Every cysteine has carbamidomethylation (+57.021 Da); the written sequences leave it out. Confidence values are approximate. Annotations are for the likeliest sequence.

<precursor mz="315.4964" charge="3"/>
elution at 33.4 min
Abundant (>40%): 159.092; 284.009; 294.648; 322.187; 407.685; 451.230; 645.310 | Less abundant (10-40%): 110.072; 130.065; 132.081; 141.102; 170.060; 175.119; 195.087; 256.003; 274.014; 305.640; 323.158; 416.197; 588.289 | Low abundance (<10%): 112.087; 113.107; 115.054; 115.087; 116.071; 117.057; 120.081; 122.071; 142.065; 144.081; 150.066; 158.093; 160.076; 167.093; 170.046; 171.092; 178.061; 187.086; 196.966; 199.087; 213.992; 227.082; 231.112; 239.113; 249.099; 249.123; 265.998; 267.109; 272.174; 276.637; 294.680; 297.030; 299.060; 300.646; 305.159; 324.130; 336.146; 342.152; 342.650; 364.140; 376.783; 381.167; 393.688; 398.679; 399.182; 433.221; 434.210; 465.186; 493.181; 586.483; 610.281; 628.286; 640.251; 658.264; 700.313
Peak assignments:
y1 175.119
y2 322.187
y3 451.230
y4 588.289
y4^2+ 294.648
y5 645.310
y5^2+ 323.158
y6^2+ 416.197
y1-NH3 158.093
y2-NH3 305.159
y3-H2O 433.221
y5-NH3 628.286
y6-NH3^2+ 407.685
a2 272.174
int(GH-CO) 167.093
int(GH) 195.087
int(HE-CO) 239.113
int(HE-H2O) 249.099
int(HE) 267.109
int(GHE) 324.130
int(WGH) 381.167
immonium H 110.072
immonium R-NH3 112.087
immonium F 120.081
immonium W 159.092
Best hit: LWGHEFR, secure
Monoisotopic mass: 943.4664 Da; Precursor error: +1.0 ppm; Intensity explained: 58%; Bond coverage: 6 of 6; Protein: Ephrin-B3 (EFNB3, Q15768); Precursor neutral mass: 943.467 Da

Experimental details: This one is from Homo sapiens. Acquired with HCD fragmentation.